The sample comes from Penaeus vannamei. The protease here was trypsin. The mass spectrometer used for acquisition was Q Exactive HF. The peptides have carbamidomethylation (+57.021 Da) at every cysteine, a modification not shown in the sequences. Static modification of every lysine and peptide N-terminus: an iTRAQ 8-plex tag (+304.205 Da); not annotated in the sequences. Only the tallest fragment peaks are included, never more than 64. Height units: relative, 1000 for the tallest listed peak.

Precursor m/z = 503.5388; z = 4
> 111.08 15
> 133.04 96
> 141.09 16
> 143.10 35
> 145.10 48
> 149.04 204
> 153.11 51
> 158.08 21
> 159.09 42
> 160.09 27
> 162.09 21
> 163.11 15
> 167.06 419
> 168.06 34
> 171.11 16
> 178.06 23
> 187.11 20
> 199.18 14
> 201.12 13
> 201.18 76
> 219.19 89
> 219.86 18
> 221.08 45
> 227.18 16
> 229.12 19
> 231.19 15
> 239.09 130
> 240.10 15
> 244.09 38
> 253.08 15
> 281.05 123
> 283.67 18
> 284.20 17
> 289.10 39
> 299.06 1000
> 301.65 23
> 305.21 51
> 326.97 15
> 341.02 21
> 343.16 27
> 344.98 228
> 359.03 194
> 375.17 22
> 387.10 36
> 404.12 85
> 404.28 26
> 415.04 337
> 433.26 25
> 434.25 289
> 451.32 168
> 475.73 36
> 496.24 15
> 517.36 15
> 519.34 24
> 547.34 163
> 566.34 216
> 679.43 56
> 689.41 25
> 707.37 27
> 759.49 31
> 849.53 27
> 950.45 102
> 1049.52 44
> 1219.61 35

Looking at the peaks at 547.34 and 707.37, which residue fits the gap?
The distance between the peaks is 160.03, which fits the residue mass of cysteine (C) with carbamidomethylation, 160.03.

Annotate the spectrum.
C(cam) immonium 133.04; y2++ 283.67; LGL internal 284.20; tag ion 305.21; QDV internal 343.16; CQD internal 404.12; b1 434.25; y1 451.32; a2 519.34; b2 547.34; y2 566.34; y3 679.43; b3 707.37; y5 849.53; b5 950.45; b6 1049.52

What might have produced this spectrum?
- EICQDVLGLLDK | very high